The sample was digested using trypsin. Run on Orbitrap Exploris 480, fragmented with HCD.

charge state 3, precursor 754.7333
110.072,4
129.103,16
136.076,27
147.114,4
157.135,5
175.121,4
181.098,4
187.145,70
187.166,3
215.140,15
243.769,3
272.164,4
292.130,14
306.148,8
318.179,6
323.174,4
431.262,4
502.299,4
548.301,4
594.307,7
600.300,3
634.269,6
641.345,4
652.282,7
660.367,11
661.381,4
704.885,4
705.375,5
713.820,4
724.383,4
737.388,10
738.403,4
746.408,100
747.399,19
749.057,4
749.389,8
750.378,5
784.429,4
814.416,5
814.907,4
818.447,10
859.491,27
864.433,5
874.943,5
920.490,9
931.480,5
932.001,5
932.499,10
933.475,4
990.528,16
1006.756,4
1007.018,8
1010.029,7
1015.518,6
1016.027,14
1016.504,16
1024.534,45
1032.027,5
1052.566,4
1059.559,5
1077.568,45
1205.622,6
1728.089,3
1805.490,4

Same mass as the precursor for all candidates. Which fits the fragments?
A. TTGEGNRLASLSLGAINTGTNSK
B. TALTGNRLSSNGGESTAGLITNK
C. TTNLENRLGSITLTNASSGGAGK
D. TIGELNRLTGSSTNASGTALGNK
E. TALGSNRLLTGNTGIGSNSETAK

Best fit: D
Matching b and y ions: 2 for A, 1 for B, 1 for C, 13 for D and 1 for E.

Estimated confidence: 99%
What each peak is: 187.15 a2, 1024.53 y21 2+, 747.40 y8, 1016.50 y11-NH3, 129.10 y1-H2O, 215.14 b2, 1016.03 y21-NH3 2+, 660.37 y7, 818.45 y9, 749.39 b15-H2O 2+, 318.18 y3, 1015.52 y11-H2O, 874.94 y18 2+, 931.48 y19 2+, 147.11 y1, 502.30 y5, 784.43 b7, 749.06 prec-NH3 3+, 431.26 y4, 272.16 b3